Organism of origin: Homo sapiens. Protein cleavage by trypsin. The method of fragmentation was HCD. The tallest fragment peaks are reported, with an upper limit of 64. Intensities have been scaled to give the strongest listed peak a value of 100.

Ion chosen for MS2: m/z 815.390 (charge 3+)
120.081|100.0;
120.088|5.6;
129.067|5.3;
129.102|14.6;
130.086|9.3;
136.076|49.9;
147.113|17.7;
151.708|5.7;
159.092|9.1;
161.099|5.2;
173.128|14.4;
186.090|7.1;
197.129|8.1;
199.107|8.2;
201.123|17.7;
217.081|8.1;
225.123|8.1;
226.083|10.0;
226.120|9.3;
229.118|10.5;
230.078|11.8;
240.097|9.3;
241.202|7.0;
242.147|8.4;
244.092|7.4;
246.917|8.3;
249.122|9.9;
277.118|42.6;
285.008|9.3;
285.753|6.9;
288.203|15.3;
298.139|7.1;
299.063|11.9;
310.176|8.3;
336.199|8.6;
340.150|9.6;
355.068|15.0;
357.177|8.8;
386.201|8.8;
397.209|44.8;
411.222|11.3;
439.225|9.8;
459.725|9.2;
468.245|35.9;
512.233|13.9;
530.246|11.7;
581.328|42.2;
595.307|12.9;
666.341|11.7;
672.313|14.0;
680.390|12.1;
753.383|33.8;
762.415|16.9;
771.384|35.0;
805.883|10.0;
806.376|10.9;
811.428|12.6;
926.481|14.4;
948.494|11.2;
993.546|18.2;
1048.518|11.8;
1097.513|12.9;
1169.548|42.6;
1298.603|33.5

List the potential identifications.
- QIDVDTVFEVEDENMVLASYK (prob. 0.99)

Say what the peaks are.
147.11 -> y1 +K, 310.18 -> y2 +Y, 397.21 -> y3 +S, 199.11 -> y3^2, 468.25 -> y4 +A, 581.33 -> y5 +L, 680.39 -> y6 +V, 811.43 -> y7 +M, 1169.55 -> y10 +DEN, 1298.60 -> y11 +E, 242.15 -> b2 +QI, 357.18 -> b3 +D, 672.31 -> b6 +VDT, 771.38 -> b7 +V, 129.10 -> y1-18, 130.09 -> y1-17, 225.12 -> b2-17, 340.15 -> b3-17, 439.23 -> b4-17, 753.38 -> b7-18, 173.13 -> int(TV-28), 201.12 -> int(TV), 217.08 -> int(DT), 226.08 -> int(EN-18), 229.12 -> int(ID), 244.09 -> int(EN), 249.12 -> int(FE-28), 277.12 -> int(FE), 120.08 -> imm(F), 136.08 -> imm(Y)

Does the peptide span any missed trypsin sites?
No, none.